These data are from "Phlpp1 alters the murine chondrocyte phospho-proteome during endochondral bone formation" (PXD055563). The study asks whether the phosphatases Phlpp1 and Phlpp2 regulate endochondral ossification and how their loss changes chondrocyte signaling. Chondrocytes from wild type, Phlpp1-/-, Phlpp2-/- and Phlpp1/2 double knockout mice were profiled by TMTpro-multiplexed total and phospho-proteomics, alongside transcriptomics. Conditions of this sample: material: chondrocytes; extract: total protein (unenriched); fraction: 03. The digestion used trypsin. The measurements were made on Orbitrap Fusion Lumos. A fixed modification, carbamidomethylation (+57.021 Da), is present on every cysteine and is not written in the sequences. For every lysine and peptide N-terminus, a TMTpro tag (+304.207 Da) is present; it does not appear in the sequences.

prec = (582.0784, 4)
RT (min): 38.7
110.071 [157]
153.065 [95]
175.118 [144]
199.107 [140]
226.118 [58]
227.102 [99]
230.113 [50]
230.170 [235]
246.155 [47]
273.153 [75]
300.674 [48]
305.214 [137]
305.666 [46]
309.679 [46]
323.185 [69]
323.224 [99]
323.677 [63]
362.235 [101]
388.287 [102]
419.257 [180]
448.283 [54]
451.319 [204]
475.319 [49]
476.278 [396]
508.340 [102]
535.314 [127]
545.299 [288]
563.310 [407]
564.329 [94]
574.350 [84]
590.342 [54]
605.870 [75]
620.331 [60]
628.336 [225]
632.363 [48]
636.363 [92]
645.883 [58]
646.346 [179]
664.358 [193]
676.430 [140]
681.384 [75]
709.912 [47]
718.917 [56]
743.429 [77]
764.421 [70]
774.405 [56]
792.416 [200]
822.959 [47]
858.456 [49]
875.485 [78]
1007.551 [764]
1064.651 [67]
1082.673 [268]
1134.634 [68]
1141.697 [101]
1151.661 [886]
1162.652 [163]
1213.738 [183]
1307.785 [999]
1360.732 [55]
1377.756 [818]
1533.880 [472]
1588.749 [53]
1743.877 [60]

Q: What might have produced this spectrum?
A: GGGSTQPEPQHLRPQK [firm, 99%]

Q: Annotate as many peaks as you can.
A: 1307.785 = y8, 1533.880 = y10, 563.310 = b4, 476.278 = b3, 545.299 = b4-H2O, 1082.673 = y6, 451.319 = y1, 792.416 = b6, 664.358 = b5, 419.257 = b2, 646.346 = b5-H2O, 110.071 = imm. H, 199.107 = internal PE-CO, 676.430 = y3, 305.214 = intact tag, 535.314 = a4, 362.235 = b1, 227.102 = internal PE, 636.363 = a5, 605.870 = y7 2+, 764.421 = a6, 226.118 = internal QP, 645.883 = y8-NH3 2+, 774.405 = b6-H2O, 718.917 = y9 2+, 448.283 = a3, 230.113 = internal TQ, 632.363 = internal PQHLR, 709.912 = y9-H2O 2+, 822.959 = y11-NH3 2+

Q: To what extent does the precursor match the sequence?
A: The computed m/z is 582.0784; the error is therefore -0.1 ppm.